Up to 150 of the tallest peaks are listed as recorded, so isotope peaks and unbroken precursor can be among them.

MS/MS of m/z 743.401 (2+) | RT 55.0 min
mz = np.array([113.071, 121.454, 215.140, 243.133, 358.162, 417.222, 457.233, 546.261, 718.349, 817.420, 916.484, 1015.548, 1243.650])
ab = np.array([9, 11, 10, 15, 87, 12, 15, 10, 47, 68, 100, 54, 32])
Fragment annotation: 215.140 a2, 243.133 b2, 358.162 b3, 417.222 y4, 546.261 y5, 718.349 y7, 817.420 y8, 916.484 y9, 1015.548 y10, 1243.650 y12
Match: IEDIVVVTAEGGQR
Match confidence: very strong
Modifications: none | Formula: C63H108N18O23 | Share of listed intensity explained: 93% | Bonds covered: 8 of 13 | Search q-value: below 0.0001 | Precursor neutral mass: 1484.787 Da

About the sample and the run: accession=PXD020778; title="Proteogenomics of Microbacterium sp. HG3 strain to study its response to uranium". Sample organism: Microbacterium sp. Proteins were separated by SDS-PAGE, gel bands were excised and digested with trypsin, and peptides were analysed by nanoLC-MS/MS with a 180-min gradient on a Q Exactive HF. Proteolysis: trypsin. What were the spectra measured on? Q Exactive HF.